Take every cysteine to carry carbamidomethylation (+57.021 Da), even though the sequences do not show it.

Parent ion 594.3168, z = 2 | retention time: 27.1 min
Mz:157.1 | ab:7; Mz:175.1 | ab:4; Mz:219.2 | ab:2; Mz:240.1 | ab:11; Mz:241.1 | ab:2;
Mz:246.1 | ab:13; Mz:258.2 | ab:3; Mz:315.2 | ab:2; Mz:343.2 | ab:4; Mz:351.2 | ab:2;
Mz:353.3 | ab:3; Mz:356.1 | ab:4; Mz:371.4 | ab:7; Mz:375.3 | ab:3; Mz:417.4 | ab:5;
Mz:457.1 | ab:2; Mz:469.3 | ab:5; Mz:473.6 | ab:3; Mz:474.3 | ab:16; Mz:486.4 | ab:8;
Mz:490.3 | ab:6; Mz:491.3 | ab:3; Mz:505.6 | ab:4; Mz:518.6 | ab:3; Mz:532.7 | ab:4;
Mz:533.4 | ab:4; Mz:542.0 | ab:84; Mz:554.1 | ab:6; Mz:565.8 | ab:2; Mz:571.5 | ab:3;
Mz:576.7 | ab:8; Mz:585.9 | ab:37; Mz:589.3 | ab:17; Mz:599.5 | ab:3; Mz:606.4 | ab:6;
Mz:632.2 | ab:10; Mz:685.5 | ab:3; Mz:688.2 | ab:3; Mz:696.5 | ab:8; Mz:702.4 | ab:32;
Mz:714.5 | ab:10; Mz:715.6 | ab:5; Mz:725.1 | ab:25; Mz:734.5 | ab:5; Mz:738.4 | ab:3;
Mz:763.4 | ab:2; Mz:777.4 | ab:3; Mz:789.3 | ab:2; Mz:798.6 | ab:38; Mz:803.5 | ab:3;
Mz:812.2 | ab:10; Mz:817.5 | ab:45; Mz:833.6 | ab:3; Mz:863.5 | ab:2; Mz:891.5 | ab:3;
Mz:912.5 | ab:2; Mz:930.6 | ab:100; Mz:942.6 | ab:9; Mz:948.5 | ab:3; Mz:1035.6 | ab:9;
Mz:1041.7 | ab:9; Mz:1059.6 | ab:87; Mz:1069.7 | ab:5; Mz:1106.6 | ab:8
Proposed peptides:
1) KELDLDVEAR - confident, 99%
Mods: none
Theoretical neutral mass: 1186.6194 Da
Precursor mass error: -0.3 ppm
Backbone bonds with an ion: 9 of 9
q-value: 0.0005
Measured neutral mass: 1186.619 Da
Order taken from the database: none
Interpreted peaks:
ion	m/z
y(8)	930.6
y(9)	1059.6
y(7)	817.5
y(6)	702.4
y(5)	589.3
y(4)	474.3
y(2)	246.1
b(2)-H2O	240.1
b(6)	714.5
y(9)-H2O	1041.7
b(8)	942.6
b(6)-H2O	696.5
b(4)	486.4
b(3)	371.4
y(1)-H2O	157.1
b(4)-NH3	469.3
b(6) iso1	715.6
y(1)	175.1
y(3)	375.3
y(6)-NH3	685.5
b(2)	258.2
b(5)	599.5
b(3)-H2O	353.3
y(8)-H2O	912.5

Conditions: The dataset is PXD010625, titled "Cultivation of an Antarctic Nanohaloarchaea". Recorded for this sample: run type: fraction series; organism: Candidatus Nanohaloarchaeum antarcticus with Halorubrum lacusprofundi (enrichment co-culture); material: cells (whole cell protein extract); extract: SDS-PAGE gel slice, in-gel trypsin digest; fraction: gel slice 175-315 kDa. The protease used was trypsin. The measurements were made on Orbitrap Fusion Lumos. The fragment scans are low resolution (about ±0.5 m/z).